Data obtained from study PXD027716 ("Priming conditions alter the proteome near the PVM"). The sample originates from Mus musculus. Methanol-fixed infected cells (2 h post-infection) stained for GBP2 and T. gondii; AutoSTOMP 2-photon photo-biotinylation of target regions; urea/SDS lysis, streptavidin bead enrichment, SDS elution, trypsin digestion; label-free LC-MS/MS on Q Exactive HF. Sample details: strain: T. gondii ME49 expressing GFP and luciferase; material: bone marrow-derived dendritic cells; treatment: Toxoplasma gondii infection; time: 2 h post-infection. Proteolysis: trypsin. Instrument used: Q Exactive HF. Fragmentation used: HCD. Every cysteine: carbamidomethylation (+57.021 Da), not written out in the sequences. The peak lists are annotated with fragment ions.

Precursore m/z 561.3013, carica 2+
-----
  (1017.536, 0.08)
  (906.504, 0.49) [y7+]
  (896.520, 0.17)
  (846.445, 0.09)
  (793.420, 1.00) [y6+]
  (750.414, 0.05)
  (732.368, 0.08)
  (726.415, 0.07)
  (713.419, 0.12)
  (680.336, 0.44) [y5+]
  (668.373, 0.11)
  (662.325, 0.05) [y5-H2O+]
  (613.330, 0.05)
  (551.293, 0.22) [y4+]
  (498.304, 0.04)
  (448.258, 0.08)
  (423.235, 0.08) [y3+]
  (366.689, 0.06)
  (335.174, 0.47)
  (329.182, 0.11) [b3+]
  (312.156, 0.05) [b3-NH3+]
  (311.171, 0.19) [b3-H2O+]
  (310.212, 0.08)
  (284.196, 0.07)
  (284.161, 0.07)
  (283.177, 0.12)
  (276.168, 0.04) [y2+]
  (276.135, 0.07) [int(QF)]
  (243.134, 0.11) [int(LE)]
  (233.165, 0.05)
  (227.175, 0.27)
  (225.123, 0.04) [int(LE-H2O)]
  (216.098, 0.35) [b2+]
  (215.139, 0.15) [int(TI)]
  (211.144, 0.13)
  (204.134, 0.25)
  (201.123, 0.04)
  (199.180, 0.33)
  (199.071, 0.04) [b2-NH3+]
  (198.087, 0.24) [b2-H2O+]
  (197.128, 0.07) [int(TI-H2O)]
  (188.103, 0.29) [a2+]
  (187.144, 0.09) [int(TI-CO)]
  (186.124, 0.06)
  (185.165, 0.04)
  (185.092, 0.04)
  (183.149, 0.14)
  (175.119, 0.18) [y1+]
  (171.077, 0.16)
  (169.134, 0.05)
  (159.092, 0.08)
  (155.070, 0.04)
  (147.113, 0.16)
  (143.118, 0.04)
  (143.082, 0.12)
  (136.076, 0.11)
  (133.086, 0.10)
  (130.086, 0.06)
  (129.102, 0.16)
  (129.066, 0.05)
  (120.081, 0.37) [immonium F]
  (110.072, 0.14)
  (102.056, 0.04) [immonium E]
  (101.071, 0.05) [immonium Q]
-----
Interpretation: NTILEQFTR
Assignment confidence: 99%
PTMs: none | Calculated mass: 1120.5877 Da | Mass error: +0.3 ppm | Matched intensity: 52% | Protein's organism: Mus musculus | Neutral mass: 1120.588 Da
Likely co-fragmented peptide: ILGLLDTHLK (2+), giving 147.113 = y1+, 227.175 = b2+, 284.196 = b3+, 498.304 = y4+, 613.330 = y5+, 726.415 = y6+, 896.520 = y8+